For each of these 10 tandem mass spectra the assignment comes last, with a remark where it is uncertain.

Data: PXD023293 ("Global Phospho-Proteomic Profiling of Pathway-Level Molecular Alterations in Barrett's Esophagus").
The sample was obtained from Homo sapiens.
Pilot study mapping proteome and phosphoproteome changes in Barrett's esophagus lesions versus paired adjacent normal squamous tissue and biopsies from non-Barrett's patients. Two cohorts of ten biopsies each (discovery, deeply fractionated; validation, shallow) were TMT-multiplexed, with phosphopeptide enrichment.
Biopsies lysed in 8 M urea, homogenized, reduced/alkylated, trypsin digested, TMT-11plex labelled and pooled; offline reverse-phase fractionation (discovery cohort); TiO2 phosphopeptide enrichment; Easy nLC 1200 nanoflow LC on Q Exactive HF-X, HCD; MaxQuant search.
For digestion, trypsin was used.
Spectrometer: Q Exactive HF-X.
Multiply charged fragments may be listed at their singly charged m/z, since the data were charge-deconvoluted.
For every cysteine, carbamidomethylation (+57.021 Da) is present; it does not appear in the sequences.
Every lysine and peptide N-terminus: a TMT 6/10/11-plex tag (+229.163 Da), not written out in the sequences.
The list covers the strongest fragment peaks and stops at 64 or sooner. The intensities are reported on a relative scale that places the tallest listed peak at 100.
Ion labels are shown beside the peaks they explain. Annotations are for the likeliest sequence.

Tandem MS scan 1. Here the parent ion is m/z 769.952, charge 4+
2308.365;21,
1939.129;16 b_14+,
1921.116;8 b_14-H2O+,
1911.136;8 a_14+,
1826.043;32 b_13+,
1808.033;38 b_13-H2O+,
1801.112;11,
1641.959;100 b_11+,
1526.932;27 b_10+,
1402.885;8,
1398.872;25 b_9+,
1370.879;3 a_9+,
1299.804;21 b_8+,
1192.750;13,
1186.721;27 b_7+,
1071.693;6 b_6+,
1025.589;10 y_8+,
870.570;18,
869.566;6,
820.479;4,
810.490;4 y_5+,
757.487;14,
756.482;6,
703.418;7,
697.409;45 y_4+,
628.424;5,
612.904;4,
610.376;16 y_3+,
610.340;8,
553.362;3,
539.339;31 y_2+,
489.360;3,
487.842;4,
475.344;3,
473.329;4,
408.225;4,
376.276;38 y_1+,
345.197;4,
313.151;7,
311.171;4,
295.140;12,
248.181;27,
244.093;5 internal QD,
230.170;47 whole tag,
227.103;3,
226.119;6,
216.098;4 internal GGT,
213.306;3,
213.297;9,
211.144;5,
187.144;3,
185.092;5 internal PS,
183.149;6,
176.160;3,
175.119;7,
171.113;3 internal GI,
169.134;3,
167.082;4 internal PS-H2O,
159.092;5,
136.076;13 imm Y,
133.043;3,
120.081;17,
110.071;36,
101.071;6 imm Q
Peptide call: SGINLKDLVQDPSLLGGTISAYK
Certainty: near certain
Mods: only the fixed ones

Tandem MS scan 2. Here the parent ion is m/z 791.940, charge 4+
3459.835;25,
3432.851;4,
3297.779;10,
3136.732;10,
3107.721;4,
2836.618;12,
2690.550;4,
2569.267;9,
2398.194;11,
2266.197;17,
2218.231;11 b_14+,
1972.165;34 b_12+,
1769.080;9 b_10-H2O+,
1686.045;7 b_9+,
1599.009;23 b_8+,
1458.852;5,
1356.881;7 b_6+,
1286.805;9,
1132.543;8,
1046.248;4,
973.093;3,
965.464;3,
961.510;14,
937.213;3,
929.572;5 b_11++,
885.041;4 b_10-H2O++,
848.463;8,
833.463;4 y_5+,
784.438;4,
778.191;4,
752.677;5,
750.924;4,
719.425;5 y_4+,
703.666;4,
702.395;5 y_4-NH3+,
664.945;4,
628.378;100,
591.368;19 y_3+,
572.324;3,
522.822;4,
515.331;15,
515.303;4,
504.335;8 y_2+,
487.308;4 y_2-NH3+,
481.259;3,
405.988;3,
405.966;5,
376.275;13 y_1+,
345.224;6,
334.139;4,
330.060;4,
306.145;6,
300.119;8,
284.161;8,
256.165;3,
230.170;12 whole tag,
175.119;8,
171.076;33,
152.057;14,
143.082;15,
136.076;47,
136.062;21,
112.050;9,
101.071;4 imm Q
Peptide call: DKKSPLIESTANMDNNQSQK
Certainty: near certain
Mods: only the fixed ones

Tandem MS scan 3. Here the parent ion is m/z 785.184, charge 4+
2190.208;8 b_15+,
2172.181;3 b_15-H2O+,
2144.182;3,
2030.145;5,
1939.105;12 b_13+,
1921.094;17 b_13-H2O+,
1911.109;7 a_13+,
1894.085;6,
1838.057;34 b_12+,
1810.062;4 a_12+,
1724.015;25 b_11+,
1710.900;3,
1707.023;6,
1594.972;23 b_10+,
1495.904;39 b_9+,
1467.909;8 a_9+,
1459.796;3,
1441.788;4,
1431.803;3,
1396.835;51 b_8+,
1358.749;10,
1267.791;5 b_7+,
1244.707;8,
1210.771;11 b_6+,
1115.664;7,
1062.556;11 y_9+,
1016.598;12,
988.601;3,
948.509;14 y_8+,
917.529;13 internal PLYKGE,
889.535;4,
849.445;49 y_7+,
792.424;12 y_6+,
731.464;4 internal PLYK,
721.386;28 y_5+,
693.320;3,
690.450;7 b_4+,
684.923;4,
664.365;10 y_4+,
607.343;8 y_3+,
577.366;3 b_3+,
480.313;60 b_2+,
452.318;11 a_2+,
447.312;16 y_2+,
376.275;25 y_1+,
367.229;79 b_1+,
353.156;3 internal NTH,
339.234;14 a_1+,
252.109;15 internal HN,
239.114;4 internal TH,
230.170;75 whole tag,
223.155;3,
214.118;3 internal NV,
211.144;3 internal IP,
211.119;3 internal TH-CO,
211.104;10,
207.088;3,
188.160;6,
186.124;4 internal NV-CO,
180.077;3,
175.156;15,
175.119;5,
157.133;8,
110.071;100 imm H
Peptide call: HIPLYKGEVVENTHNVGAGGCAK
Certainty: near certain
Mods: only the fixed ones

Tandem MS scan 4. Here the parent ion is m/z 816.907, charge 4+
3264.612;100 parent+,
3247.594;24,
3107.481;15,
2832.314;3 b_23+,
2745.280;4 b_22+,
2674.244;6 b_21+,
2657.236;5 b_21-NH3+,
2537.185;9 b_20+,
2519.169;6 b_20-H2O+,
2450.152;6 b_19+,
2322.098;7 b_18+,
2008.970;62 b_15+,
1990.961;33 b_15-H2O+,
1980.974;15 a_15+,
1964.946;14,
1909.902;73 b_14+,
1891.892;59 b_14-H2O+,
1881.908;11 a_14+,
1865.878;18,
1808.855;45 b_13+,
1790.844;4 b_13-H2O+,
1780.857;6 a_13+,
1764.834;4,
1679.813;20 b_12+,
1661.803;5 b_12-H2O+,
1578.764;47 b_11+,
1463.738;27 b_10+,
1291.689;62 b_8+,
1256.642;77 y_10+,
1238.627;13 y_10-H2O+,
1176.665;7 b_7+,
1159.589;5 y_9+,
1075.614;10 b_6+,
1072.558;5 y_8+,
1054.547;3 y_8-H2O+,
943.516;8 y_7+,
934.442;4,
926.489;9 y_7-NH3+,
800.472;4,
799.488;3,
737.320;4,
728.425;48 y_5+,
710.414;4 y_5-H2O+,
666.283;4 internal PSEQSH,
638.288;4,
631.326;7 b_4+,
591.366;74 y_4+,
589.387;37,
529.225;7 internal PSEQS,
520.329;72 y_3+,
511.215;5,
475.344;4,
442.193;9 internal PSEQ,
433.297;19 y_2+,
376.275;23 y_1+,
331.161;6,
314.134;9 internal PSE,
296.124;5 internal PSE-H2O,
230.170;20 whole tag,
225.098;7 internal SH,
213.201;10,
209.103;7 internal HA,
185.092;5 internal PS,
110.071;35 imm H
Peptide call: GNTESKTDGDDTETVPSEQSHASGK
Certainty: near certain
Mods: only the fixed ones

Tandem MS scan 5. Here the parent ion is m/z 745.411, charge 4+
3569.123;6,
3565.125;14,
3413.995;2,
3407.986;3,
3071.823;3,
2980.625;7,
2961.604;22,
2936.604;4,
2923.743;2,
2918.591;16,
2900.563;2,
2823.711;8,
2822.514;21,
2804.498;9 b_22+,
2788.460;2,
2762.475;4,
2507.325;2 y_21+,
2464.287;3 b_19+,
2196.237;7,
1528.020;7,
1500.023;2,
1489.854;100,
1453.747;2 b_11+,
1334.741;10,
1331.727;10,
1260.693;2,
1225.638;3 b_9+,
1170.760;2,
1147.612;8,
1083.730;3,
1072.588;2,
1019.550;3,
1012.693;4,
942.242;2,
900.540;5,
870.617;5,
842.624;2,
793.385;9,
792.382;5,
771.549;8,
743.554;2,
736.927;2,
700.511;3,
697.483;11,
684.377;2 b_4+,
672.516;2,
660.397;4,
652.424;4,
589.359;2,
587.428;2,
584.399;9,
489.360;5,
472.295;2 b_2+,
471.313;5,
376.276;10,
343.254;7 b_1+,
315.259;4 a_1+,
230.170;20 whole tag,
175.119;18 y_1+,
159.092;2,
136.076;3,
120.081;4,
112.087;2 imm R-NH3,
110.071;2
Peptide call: IEPDRAQADEVLQLREELEALRR
Certainty: very likely
Mods: only the fixed ones

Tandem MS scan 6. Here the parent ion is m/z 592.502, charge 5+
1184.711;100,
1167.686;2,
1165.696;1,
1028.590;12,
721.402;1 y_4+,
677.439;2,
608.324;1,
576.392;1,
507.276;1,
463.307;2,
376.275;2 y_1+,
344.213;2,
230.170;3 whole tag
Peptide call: LDQGNLHTSVSSAQGQDAAQSEEK
Certainty: toss-up

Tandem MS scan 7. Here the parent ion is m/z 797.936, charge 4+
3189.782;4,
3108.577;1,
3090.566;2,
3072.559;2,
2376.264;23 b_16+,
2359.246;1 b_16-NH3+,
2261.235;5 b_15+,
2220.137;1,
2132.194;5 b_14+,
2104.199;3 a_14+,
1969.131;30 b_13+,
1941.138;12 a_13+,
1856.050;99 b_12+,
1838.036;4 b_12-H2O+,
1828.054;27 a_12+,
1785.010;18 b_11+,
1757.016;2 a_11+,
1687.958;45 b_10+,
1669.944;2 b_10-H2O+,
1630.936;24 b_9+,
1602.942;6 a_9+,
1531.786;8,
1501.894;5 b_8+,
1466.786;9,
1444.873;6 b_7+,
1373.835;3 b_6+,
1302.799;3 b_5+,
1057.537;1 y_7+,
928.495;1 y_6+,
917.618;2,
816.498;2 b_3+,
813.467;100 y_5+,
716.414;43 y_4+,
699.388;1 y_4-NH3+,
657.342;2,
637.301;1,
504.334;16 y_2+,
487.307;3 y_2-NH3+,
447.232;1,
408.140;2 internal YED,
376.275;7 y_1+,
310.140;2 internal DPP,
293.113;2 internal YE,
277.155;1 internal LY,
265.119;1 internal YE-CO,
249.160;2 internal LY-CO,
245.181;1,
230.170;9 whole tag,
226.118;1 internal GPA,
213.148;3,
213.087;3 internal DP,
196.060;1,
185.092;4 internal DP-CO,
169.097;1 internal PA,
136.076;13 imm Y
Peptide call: KNDKEAAGEGPALYEDPPDQK
Certainty: near certain
Mods: only the fixed ones

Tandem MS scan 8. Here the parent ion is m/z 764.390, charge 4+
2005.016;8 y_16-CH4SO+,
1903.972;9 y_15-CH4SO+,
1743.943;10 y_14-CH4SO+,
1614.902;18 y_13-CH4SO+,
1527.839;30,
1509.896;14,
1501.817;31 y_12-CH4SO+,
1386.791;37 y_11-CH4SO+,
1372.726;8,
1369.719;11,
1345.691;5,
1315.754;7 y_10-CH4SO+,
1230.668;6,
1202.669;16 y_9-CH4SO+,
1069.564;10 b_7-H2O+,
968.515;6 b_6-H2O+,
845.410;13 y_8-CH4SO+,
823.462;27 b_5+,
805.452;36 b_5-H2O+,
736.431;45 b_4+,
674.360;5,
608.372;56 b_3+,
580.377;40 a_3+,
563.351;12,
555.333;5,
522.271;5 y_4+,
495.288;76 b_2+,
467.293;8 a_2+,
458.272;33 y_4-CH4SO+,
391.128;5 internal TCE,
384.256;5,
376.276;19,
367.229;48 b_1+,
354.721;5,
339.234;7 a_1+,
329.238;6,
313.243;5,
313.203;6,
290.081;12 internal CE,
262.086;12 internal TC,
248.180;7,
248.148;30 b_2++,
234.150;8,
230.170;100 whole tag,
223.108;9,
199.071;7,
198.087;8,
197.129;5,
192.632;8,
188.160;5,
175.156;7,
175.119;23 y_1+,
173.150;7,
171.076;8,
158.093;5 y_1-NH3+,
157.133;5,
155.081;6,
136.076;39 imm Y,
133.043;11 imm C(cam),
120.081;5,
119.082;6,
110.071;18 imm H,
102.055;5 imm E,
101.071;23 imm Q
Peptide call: HQIQSYTCEIDALKGTNDSLM[Oxidation]R
Certainty: very likely
Mods: oxidation on M21

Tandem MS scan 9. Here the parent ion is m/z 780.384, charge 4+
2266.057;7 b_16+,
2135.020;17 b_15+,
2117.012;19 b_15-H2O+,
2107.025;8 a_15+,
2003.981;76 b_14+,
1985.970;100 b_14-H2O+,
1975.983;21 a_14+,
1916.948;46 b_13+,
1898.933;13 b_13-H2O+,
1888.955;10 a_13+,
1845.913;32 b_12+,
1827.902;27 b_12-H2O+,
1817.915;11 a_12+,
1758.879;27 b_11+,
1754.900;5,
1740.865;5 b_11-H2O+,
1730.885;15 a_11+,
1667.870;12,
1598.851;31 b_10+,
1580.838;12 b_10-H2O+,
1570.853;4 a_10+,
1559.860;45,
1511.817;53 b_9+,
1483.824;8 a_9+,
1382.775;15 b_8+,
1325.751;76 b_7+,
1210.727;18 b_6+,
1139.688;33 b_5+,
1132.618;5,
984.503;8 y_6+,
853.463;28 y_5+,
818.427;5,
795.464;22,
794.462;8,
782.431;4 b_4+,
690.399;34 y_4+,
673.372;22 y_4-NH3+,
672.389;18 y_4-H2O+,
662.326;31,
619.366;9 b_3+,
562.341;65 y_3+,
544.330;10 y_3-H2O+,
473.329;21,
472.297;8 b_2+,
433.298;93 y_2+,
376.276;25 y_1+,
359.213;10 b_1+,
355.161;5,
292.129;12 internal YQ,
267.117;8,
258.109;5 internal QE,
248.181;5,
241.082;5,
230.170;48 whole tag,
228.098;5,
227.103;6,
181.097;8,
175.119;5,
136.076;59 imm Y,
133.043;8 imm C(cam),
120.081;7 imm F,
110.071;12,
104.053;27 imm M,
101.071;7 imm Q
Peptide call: ELFYKADGESCSASMMYQEGK
Certainty: near certain
Mods: only the fixed ones

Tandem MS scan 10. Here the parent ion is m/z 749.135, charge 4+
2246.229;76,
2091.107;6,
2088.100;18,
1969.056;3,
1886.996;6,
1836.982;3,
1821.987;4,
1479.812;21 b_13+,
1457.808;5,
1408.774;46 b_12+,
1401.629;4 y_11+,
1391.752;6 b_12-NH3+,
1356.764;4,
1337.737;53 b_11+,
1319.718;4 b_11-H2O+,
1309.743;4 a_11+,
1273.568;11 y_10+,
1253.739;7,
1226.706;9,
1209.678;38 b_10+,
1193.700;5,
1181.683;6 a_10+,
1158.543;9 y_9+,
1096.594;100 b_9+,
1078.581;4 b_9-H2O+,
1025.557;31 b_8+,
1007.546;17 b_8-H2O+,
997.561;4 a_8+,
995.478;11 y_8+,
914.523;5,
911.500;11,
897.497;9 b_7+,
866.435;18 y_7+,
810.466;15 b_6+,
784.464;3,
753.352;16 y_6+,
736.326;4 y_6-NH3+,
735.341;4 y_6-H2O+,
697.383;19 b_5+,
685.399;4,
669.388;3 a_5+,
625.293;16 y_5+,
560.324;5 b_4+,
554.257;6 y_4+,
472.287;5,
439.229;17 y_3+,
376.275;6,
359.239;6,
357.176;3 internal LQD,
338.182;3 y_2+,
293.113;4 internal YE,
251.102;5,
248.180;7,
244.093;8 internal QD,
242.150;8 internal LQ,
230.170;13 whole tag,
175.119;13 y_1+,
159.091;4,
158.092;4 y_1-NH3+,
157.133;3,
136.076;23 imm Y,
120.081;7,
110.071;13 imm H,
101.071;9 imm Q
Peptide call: ATASHLSQALQAALQDYELQADTYR
Certainty: near certain
Mods: only the fixed ones